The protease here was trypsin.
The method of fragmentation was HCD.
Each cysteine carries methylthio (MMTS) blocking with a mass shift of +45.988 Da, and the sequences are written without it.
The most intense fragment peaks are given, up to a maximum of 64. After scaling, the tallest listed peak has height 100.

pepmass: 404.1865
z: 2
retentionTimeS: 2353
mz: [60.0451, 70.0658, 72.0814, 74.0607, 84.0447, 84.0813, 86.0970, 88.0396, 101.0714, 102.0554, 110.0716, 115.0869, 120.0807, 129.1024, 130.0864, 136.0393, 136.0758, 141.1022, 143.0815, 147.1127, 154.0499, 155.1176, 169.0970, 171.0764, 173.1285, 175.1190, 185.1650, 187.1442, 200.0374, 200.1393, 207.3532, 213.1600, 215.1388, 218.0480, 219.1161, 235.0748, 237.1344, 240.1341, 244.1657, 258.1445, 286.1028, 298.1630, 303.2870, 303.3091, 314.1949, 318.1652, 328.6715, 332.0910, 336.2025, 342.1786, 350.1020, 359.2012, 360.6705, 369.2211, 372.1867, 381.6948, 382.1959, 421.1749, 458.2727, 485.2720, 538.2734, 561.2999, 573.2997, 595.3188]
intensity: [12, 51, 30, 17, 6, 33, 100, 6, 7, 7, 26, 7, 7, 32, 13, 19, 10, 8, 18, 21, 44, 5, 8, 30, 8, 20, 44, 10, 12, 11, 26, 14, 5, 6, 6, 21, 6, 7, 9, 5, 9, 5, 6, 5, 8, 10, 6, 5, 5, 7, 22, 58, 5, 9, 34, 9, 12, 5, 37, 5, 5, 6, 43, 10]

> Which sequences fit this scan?
SM[Oxidation]DVPSR
Chance of being right: 0.99

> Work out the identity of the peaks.
60.0451 is a_1, 70.0658 is imm. P, 72.0814 is imm. V, 88.0396 is imm. D, 171.0764 is b_2-64, 175.1190 is y_1, 235.0748 is b_2, 286.1028 is b_3-64, 328.6715 is y_6-64^2, 332.0910 is b_3-18, 342.1786 is y_3-17, 350.1020 is b_3, 359.2012 is y_3, 360.6705 is y_6^2, 372.1867 is precursor-64^2, 458.2727 is y_4, 573.2997 is y_5

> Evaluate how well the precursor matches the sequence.
m/z calculated: 404.1869. Resulting error: -1.0 ppm.